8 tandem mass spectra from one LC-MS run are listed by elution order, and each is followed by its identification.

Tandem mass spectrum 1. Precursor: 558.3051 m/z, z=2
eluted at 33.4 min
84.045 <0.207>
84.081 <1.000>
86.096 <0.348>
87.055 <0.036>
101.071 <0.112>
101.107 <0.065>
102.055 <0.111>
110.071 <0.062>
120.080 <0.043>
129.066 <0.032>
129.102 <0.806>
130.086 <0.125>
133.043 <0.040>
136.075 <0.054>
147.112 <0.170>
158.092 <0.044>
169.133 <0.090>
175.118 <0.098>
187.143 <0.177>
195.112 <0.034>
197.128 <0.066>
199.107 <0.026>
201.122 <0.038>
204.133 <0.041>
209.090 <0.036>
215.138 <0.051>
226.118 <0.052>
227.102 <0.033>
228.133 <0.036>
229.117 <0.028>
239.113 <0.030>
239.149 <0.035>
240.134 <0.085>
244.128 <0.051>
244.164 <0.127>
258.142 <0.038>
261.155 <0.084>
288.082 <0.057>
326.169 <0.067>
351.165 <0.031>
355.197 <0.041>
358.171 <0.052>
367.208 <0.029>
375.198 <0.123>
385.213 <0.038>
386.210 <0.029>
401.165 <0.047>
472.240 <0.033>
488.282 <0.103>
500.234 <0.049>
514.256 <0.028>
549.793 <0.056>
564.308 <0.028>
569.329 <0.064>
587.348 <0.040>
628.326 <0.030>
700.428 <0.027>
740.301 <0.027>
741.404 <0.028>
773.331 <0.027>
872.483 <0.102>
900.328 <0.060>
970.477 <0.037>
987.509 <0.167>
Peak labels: 147.112 = y1 | 204.133 = y2 | 261.155 = y3 | 375.198 = y4 | 488.282 = y5 | 587.348 = y6 | 700.428 = y7 | 872.483 = y9 | 987.509 = y10 | 244.128 = b2 | 628.326 = b6 | 741.404 = b7 | 129.102 = y1-H2O | 130.086 = y1-NH3 | 358.171 = y4-NH3 | 970.477 = y10-NH3 | 226.118 = b2-H2O | 227.102 = b2-NH3 | 101.107 = a1 | 549.793 = parent-NH3²⁺ | 288.082 = internal N[+0.9840]GD | 401.165 = internal N[+0.9840]GDL | 84.081 = imm K-NH3 | 86.096 = imm L/I | 87.055 = imm N
Putative peptide: KN[+0.9840]GDLVINGGK (0.99)
Chemical formula: C47H82N14O17
Precursor mass error: -2.3 ppm
Explained intensity: 62%
Precursor neutral mass: 1114.596 Da

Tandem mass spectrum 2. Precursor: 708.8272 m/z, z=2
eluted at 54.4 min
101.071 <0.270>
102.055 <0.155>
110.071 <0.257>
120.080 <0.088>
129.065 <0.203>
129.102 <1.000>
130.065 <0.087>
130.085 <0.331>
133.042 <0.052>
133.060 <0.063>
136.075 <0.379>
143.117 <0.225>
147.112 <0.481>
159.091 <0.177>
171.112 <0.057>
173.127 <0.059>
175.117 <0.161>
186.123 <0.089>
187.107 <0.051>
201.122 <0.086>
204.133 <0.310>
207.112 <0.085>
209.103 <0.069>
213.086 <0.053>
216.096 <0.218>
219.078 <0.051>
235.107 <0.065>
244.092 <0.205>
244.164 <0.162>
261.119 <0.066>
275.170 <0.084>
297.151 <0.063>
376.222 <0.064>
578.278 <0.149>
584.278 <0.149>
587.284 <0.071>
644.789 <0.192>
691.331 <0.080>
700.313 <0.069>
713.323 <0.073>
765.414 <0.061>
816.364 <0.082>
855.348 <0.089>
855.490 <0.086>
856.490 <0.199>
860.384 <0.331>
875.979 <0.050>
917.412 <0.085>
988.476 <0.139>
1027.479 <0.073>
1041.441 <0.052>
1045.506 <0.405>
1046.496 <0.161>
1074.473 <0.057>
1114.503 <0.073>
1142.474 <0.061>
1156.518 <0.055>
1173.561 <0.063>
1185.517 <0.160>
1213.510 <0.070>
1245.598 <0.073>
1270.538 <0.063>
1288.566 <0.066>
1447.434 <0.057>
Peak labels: 147.112 = y1 | 204.133 = y2 | 275.170 = y3 | 376.222 = y4 | 713.323 = y6 | 860.384 = y7 | 988.476 = y8 | 1045.506 = y9 | 1173.561 = y10 | 587.284 = y10²⁺ | 1288.566 = y11 | 644.789 = y11²⁺ | 129.065 = b2 | 244.092 = b3 | 855.348 = b8 | 1041.441 = b9 | 1142.474 = b10 | 1213.510 = b11 | 1270.538 = b12 | 129.102 = y1-H2O | 130.085 = y1-NH3 | 186.123 = y2-H2O | 187.107 = y2-NH3 | 1027.479 = y9-H2O | 1156.518 = y10-NH3 | 578.278 = y10-H2O²⁺ | 101.071 = a2 | 216.096 = a3 | 1185.517 = a11 | 700.313 = parent-NH3²⁺ | 120.080 = imm F | 159.091 = imm W
Putative peptide: GADQGKFEWTAGK plus a sodium ion in place of a proton (+21.982 Da), site not determined (0.90)
Precursor neutral mass: 1415.640 Da

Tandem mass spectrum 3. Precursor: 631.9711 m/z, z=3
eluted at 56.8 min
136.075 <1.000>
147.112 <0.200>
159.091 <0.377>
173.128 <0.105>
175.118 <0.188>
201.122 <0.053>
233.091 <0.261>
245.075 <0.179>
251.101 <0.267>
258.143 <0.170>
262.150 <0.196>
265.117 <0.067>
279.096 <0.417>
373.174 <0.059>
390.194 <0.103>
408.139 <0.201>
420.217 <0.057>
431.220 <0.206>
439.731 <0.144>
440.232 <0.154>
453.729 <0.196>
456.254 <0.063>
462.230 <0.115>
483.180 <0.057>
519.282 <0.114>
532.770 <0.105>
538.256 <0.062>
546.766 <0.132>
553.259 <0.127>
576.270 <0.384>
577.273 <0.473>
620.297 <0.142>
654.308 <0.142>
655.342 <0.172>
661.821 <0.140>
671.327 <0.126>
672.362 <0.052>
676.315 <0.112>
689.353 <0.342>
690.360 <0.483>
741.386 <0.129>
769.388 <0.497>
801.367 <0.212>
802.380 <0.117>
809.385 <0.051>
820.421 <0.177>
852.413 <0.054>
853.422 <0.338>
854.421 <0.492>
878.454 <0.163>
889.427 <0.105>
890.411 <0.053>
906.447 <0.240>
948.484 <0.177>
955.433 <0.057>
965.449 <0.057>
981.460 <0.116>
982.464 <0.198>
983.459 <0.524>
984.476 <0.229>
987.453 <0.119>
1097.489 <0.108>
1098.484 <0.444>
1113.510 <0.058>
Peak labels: 147.112 = y1 | 390.194 = y3 | 553.259 = y4 | 654.308 = y5 | 801.367 = y6 | 987.453 = y7 | 456.254 = b4 | 655.342 = b6 | 769.388 = b7 | 906.447 = b8 | 453.729 = b8²⁺ | 546.766 = b9²⁺ | 620.297 = b10²⁺ | 809.385 = b13²⁺ | 258.143 = y2-H2O | 373.174 = y3-NH3 | 889.427 = b8-NH3 | 538.256 = b9-NH3²⁺ | 661.821 = b11-H2O²⁺ | 878.454 = a8 | 136.075 = imm Y | 159.091 = imm W
Putative peptide: ARVEAQNHWFTYNEK isolated at M+1 (0.99)
Chemical formula: C85H121N25O25
Explained intensity: 35%
Precursor neutral mass: 1892.891 Da (M+1 peak)

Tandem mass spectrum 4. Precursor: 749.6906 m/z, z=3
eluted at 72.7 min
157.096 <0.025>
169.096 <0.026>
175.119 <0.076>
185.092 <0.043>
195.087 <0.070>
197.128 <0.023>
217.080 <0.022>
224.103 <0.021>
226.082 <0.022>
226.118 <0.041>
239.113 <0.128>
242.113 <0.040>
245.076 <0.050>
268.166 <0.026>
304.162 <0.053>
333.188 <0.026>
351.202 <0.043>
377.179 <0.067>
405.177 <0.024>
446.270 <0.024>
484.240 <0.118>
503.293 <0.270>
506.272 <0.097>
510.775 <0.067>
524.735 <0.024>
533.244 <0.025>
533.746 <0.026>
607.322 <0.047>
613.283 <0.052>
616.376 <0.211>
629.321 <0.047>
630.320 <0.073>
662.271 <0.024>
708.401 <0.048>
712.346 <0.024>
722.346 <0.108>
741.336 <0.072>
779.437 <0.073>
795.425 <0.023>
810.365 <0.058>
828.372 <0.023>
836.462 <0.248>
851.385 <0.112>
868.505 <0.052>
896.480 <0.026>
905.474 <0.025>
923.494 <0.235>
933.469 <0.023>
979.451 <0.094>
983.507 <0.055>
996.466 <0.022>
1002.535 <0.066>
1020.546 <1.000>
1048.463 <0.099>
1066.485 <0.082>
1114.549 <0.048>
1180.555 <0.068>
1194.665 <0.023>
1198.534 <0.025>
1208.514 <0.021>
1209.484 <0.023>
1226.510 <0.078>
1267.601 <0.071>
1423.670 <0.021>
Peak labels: 175.119 = y1 | 333.188 = y3 | 446.270 = y4 | 503.293 = y5 | 616.376 = y6 | 779.437 = y7 | 836.462 = y8 | 923.494 = y9 | 1020.546 = y10 | 510.775 = y10²⁺ | 1267.601 = y12 | 239.113 = b2 | 506.272 = b5 | 607.322 = b6 | 304.162 = b6²⁺ | 722.346 = b7 | 851.385 = b8 | 979.451 = b9 | 1066.485 = b10 | 533.746 = b10²⁺ | 1226.510 = b11 | 905.474 = y9-H2O | 1002.535 = y10-H2O | 1048.463 = b10-H2O | 524.735 = b10-H2O²⁺ | 1208.514 = b11-H2O | 1209.484 = b11-NH3 | 157.096 = internal PS-CO | 185.092 = internal PS | 217.080 = internal TN[+0.9840] | 224.103 = internal PSG-H2O | 242.113 = internal PSG | 245.076 = internal N[+0.9840]E | 268.166 = internal PGI | 405.177 = internal PSGY | 484.240 = internal PGITN[+0.9840] | 613.283 = internal PGITN[+0.9840]E
Putative peptide: THPGITN[+0.9840]EQSC[+57.0215]PSGYIGLASR isolated at M+1 (0.90)
Chemical formula: C94H148N28O34S
Explained intensity: 78%
Precursor neutral mass: 2246.050 Da (M+1 peak)

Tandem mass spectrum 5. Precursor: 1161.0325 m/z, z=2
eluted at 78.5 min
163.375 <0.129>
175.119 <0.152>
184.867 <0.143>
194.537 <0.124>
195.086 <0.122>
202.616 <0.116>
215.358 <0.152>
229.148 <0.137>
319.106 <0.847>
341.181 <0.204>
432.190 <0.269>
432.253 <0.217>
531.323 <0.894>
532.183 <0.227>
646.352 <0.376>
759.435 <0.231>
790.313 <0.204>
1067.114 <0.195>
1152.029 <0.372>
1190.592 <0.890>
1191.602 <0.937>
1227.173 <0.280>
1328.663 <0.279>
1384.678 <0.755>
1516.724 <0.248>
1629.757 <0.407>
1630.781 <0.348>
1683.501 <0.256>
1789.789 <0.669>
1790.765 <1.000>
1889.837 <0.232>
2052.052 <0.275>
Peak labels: 175.119 = y1 | 432.253 = y4 | 531.323 = y5 | 646.352 = y6 | 759.435 = y7 | 1190.592 = y11 | 1384.678 = y13 | 1629.757 = y15 | 1789.789 = y16 | 319.106 = b3 | 432.190 = b4 | 195.086 = internal GH | 1191.602 = y11 iso1
Putative peptide: TGC[+57.0215]IVC[+57.0215]NMGHSNTEIDVGSLR isolated at M+1 (0.99)
Chemical formula: C92H154N30O34S3
Explained intensity: 58%
Precursor neutral mass: 2320.050 Da (M+1 peak)

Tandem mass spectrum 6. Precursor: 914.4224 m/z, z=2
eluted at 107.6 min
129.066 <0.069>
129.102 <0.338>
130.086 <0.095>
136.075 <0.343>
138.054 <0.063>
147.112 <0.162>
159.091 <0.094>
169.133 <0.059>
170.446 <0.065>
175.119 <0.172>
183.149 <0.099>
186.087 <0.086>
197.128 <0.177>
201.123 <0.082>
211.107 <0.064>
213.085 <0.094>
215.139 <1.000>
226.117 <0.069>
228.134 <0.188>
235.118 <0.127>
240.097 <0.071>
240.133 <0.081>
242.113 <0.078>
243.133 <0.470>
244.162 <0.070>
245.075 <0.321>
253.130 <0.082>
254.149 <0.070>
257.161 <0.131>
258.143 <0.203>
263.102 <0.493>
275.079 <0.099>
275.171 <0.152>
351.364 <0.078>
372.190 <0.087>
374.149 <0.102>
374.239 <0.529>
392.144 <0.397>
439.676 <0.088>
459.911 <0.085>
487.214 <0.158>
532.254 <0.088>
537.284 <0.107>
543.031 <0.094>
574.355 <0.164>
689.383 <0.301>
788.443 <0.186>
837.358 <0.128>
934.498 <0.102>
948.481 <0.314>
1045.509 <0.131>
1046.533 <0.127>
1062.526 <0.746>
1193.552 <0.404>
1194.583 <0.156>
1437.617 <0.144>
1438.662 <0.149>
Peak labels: 147.112 = y1 | 275.171 = y2 | 374.239 = y3 | 574.355 = y5 | 689.383 = y6 | 788.443 = y7 | 948.481 = y8 | 1062.526 = y9 | 1193.552 = y10 | 1437.617 = y12 | 243.133 = b2 | 129.102 = y1-H2O | 130.086 = y1-NH3 | 257.161 = y2-H2O | 258.143 = y2-NH3 | 372.190 = b3-H2O | 487.214 = b4-H2O | 215.139 = a2 | 201.123 = internal TV | 228.134 = internal VQ | 245.075 = internal DE | 263.102 = internal FD | 275.079 = internal NC[+57.0215] | 374.149 = internal NC[+57.0215]V | 392.144 = internal FDE
Putative peptide: EIFDEMNC[+57.0215]VDTVVQK isolated at M+1 (0.99)
Chemical formula: C77H123N19O28S2
Explained intensity: 68%
Precursor neutral mass: 1826.830 Da (M+1 peak)

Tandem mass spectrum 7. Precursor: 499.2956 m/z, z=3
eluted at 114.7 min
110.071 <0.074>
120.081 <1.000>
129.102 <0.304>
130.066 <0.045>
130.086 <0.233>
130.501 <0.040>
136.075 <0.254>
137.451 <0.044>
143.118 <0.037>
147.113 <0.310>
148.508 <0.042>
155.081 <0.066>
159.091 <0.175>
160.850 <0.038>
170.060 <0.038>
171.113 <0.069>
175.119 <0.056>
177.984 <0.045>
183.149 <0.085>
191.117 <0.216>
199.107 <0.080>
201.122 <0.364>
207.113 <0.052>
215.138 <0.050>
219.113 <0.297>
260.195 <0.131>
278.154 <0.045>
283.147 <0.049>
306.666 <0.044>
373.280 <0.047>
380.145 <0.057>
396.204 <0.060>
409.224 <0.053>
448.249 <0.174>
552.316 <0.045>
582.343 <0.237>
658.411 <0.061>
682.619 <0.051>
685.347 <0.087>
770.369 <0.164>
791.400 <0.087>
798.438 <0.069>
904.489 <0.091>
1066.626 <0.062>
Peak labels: 147.113 = y1 | 260.195 = y2 | 373.280 = y3 | 658.411 = y6 | 1066.626 = y10 | 582.343 = y11²⁺ | 219.113 = b2 | 129.102 = y1-H2O | 130.086 = y1-NH3 | 191.117 = a2 | 143.118 = internal GI-CO | 155.081 = internal PG | 171.113 = internal GI | 215.138 = internal IT | 110.071 = imm H | 120.081 = imm F
Putative peptide: FALPGITHAVDLLK isolated at M+1 (0.99)
Chemical formula: C71H115N17O18
Explained intensity: 57%
Precursor neutral mass: 1494.865 Da (M+1 peak)

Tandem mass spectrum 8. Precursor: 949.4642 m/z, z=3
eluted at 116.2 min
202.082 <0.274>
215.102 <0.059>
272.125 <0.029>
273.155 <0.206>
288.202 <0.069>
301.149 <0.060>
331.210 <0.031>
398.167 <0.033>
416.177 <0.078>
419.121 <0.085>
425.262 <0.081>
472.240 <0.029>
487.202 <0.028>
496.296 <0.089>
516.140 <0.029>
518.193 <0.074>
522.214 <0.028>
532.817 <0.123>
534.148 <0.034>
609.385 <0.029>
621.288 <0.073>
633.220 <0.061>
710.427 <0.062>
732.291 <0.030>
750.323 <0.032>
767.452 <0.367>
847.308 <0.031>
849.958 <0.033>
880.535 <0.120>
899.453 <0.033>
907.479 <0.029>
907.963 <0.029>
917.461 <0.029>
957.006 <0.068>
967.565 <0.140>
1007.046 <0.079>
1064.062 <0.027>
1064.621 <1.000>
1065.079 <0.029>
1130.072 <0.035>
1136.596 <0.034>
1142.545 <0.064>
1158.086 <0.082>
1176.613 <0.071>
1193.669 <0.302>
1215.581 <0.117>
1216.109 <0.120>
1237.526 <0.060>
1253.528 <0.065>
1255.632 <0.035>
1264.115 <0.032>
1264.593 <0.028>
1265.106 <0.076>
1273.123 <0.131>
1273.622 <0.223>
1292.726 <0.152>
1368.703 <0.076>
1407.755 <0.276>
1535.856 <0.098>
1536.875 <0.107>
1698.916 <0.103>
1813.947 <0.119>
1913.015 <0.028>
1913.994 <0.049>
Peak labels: 288.202 = y2 | 425.262 = y3 | 496.296 = y4 | 609.385 = y5 | 710.427 = y6 | 767.452 = y7 | 880.535 = y8 | 967.565 = y9 | 1064.621 = y10 | 532.817 = y10²⁺ | 1193.669 = y11 | 1292.726 = y12 | 1407.755 = y13 | 1535.856 = y14 | 1698.916 = y15 | 849.958 = y15²⁺ | 1813.947 = y16 | 907.479 = y16²⁺ | 1913.015 = y17 | 957.006 = y17²⁺ | 1064.062 = y19²⁺ | 1158.086 = y21²⁺ | 1215.581 = y22²⁺ | 1273.123 = y23²⁺ | 202.082 = b3 | 301.149 = b4 | 416.177 = b5 | 1264.115 = y23-H2O²⁺ | 1264.593 = y23-NH3²⁺ | 398.167 = b5-H2O | 273.155 = a4 | 215.102 = internal VD | 272.125 = internal GVD | 419.121 = internal DN[+0.9840]GM | 472.240 = internal KDVE | 1273.622 = y23²⁺ iso1
Putative peptide: SGGVDN[+0.9840]GMDVVDYKDVEPSLGTLAHIR isolated at M+1 (0.90)
Chemical formula: C121H193N33O44S
Explained intensity: 77%
Precursor neutral mass: 2845.371 Da (M+1 peak)

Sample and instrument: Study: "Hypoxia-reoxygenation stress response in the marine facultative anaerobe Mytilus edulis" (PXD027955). The sample under study is from Mytilus edulis. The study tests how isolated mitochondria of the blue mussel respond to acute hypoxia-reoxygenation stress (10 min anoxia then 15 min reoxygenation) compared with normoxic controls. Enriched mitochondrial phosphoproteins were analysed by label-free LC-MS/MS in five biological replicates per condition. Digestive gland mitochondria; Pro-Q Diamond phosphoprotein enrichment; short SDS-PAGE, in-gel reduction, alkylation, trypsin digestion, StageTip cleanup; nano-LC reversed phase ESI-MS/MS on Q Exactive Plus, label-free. Protein cleavage by trypsin.